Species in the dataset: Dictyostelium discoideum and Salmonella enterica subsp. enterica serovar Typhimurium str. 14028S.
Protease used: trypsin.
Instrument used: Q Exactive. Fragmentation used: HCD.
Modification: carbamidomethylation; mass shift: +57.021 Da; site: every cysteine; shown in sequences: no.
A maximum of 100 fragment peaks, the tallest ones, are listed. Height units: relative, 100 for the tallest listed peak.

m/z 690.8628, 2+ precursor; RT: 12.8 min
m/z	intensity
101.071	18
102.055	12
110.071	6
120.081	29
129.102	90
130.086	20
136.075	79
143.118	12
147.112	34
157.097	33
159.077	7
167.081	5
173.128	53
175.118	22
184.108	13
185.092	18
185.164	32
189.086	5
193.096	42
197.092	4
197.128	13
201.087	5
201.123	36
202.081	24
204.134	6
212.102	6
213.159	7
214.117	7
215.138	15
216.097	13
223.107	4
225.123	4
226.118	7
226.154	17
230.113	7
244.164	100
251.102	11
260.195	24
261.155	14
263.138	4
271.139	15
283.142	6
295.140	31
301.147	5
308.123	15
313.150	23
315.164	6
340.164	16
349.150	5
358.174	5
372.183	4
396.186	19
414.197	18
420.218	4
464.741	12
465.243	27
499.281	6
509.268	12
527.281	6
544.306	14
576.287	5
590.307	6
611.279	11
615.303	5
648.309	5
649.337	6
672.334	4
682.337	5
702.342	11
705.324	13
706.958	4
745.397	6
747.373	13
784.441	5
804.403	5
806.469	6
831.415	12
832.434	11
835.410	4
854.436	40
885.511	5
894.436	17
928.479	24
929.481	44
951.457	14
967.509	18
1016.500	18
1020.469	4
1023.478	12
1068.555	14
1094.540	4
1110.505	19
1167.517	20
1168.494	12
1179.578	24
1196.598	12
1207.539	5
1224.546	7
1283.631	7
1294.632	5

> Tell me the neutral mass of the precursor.
That works out to 1379.711 Da: (m/z − 1.00728) × 2.

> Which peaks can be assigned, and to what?
147.112 (y1 +K) | 244.164 (y2 +P) | 544.306 (y5 +SNV) | 854.436 (y7 +YF) | 967.509 (y8 +L) | 1068.555 (y9 +T) | 185.092 (b2 +PS) | 313.150 (b3 +Q) | 414.197 (b4 +T) | 527.281 (b5 +L) | 129.102 (y1-H2O) | 130.086 (y1-NH3) | 226.154 (y2-H2O) | 590.307 (y10-NH3(2+)) | 167.081 (b2-H2O) | 295.140 (b3-H2O) | 396.186 (b4-H2O) | 509.268 (b5-H2O) | 672.334 (b6-H2O) | 1020.469 (b9-H2O) | 157.097 (a2) | 499.281 (a5) | 682.337 (precursor-NH3(2+)) | 301.147 (SNV internal) | 349.150 (FSN internal) | 101.071 (imm Q) | 120.081 (imm F) | 136.075 (imm Y)

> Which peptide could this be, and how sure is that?
PSQTLYFSNVPK
Posterior probability: 99%

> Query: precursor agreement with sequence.
Using the theoretical m/z of 690.8615, one obtains an error of +1.8 ppm.

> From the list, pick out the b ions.
b2, b3, b4 and b5.

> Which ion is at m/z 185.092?
The peak at m/z 185.092 comes from b2, that is, the first 2 residues (PS), charge 1+.

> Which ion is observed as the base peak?
The peak at m/z 244.164 comes from y2, that is, the last 2 residues (PK), charge 1+.